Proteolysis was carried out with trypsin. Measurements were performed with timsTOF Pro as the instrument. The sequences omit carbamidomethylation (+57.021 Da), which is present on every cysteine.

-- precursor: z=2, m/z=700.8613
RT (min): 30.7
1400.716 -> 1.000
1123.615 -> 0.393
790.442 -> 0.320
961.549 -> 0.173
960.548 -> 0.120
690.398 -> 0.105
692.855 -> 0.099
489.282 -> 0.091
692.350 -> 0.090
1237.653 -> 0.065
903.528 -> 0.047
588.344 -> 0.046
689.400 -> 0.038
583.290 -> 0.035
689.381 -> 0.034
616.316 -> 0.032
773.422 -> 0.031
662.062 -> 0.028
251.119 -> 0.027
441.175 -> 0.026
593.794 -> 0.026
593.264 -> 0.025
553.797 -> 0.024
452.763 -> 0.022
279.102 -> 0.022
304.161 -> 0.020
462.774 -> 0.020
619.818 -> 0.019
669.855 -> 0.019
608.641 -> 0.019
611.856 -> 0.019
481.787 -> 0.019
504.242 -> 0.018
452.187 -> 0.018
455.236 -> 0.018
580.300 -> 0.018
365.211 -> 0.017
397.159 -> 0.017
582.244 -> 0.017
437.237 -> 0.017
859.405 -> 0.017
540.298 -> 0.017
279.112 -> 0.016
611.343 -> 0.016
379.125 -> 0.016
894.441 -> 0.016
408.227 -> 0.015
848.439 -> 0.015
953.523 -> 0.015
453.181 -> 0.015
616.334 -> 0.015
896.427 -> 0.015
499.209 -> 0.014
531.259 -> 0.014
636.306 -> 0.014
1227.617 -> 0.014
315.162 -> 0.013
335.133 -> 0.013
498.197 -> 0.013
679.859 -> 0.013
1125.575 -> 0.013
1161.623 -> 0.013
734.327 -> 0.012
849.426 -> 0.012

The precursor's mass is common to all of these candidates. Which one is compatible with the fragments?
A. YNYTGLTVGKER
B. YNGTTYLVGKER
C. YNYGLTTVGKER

Select C (YNYGLTTVGKER).

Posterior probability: 0.99
Interpreted peaks: 304.161 = y2, 335.133 = internal NYG, 441.175 = b3, 489.282 = y4, 498.197 = b4, 553.797 = y10-NH3++, 588.344 = y5, 593.264 = b5-H2O, 689.400 = y6, 692.350 = precursor-NH3++, 692.855 = precursor-NH3++ 13C, 773.422 = y7-NH3, 790.442 = y7, 894.441 = b8-H2O, 903.528 = y8, 960.548 = y9, 1123.615 = y10, 1237.653 = y11, 1400.716 = precursor